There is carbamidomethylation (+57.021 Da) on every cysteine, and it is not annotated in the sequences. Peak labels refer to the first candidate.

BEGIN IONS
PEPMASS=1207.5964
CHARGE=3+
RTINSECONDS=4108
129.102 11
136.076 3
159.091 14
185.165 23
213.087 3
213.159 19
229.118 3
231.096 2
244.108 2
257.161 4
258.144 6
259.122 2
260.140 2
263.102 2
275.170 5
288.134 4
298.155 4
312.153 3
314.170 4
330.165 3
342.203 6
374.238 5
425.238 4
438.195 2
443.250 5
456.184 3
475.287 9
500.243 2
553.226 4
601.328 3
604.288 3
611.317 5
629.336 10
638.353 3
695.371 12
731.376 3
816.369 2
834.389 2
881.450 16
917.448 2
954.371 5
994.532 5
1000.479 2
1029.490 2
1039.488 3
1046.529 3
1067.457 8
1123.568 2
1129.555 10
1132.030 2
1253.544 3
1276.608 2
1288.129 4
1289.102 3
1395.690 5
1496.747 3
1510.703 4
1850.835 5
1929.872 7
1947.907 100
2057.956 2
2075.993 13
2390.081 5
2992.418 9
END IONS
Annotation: 275.170 y2 +QK, 374.238 y3 +V, 475.287 y4 +T, 638.353 y5 +Y, 695.371 y6 +G, 881.450 y7 +W, 994.532 y8 +I, 1123.568 y9 +E, 1395.690 y12 +GNT, 1510.703 y13 +D, 1850.835 y16 +PQD, 1947.907 y17 +P, 2075.993 y18 +K, 1288.129 y22++, 2992.418 y26, 1496.747 y26++, 213.159 b2 +IV, 342.203 b3 +E, 443.250 b4 +T, 629.336 b5 +W, 1046.529 b9, 129.102 y1-H2O, 257.161 y2-H2O, 258.144 y2-NH3, 1929.872 y17-H2O, 425.238 b4-H2O, 611.317 b5-H2O, 1029.490 b9-NH3, 185.165 a2, 213.087 internal ET-H2O, 229.118 internal VE, 231.096 internal ET, 244.108 internal WG, 260.140 internal TW-CO, 288.134 internal TW, 312.153 internal VET-H2O, 314.170 internal ALE, 330.165 internal VET, 438.195 internal PPQD, 553.226 internal PPQDD, 136.076 Y immonium, 159.091 W immonium
Proposed sequence: IVETWGFNVALEWKPPQDDGNTEIWGYTVQK, 0.99
Formula: C168H242N40O50 | Explained intensity: 82% | Organism: Mus musculus | Precursor neutral mass: 3619.767 Da | Residues whose order the peaks leave open: I1-V2, G6-V9, A10-W13, P16-D18, G20-T22, Q30-K31

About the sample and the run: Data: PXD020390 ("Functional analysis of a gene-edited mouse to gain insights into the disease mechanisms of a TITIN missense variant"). Sample species: Mus musculus. Recorded for this sample: material: heart. The digesting enzyme was trypsin. MS/MS acquired on Q Exactive.